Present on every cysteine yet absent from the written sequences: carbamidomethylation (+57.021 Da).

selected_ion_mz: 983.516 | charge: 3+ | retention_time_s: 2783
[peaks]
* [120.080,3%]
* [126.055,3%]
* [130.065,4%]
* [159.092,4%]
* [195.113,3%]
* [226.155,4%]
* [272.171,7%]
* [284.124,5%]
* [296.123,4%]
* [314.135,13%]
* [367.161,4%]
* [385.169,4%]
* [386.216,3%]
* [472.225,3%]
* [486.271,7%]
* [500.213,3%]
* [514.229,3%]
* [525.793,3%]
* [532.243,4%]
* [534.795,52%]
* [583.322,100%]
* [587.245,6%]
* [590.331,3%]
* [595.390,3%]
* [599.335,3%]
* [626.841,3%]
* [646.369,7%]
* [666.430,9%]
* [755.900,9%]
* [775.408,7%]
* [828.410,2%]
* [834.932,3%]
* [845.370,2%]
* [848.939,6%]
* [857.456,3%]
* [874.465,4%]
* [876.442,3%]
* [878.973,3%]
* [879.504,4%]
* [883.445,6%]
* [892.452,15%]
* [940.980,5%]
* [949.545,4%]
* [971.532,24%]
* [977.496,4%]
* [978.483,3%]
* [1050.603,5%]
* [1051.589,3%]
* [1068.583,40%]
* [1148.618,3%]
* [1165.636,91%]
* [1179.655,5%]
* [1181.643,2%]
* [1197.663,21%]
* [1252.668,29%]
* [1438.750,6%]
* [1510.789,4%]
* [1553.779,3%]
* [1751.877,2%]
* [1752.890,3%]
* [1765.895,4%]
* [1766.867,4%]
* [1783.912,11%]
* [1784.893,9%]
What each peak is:
* 120.08 = imm(F)
* 159.09 = imm(W)
* 195.11 = internal-PP
* 226.16 = b2
* 272.17 = y2
* 284.12 = internal-PGE
* 296.12 = internal-PTD-H2O
* 314.14 = internal-PTD
* 385.17 = internal-PGET
* 386.22 = y3
* 486.27 = y8++
* 500.21 = internal-PTDW
* 532.24 = internal-PGETF
* 534.80 = y9++
* 583.32 = y10++
* 587.25 = internal-PTDWS
* 590.33 = b11-H2O++
* 595.39 = b5
* 599.34 = b11++
* 626.84 = y11++
* 646.37 = y5
* 666.43 = b6
* 755.90 = b14++
* 775.41 = y6
* 848.94 = b15++
* 857.46 = y7-NH3
* 876.44 = y15++
* 883.45 = b16-H2O++
* 892.45 = b16++
* 940.98 = b17++
* 949.55 = b9
* 971.53 = y8
* 1050.60 = b10
* 1068.58 = y9
* 1148.62 = y10-NH3
* 1165.64 = y10
* 1179.66 = b11-H2O
* 1197.66 = b11
* 1252.67 = y11
* 1438.75 = y12
* 1510.79 = b14
* 1553.78 = y13
* 1751.88 = y15
* 1752.89 = y15 13C
* 1765.90 = b16-H2O
* 1766.87 = b16-NH3
* 1783.91 = b16
Proposed peptides: {"KPKIQAPGETFPTDWSPPPVEFLNPR": "99%"}
Modifications: none | Elemental formula: C138H206N34O38 | Theoretical neutral mass: 2947.5232 Da | Bonds covered: 16 of 25

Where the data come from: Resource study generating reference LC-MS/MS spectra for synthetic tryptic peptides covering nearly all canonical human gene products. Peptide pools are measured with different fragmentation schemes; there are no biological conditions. Sample details: run type: standard. Fragmentation was carried out by HCD. Sample: chemically synthesised peptides.